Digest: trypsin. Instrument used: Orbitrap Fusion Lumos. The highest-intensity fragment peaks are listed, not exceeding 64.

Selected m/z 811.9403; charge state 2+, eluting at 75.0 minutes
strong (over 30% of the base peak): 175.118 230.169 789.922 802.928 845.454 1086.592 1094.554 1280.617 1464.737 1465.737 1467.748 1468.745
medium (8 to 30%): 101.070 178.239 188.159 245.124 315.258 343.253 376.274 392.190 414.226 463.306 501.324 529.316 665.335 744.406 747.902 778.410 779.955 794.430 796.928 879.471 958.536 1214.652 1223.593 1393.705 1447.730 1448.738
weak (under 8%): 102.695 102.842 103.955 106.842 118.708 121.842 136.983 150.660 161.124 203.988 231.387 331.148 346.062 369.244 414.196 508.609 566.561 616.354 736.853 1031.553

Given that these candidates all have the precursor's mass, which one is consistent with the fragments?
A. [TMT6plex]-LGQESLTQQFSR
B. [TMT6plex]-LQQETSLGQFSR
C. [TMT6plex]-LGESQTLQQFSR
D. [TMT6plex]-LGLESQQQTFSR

Answer: C ([TMT6plex]-LGESQTLQQFSR). Series b and y, matched ions: 11 for A, 7 for B, 14 for C and 6 for D.

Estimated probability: 0.99
Fragment annotation: {"y1": 175.118, "y5": 665.335, "y6": 778.410, "y7": 879.471, "y9": 1094.554, "y10": 1223.593, "y11": 1280.617, "b1": 343.253, "b3": 529.316, "b5": 744.406, "b6": 845.454, "b7": 958.536, "b8": 1086.592, "b9": 1214.652, "y2-NH3": 245.124, "y3-NH3": 392.190, "a1": 315.258, "a3": 501.324, "precursor-H2O 2+": 802.928, "imm(Q)": 101.070, "whole tag": 230.169}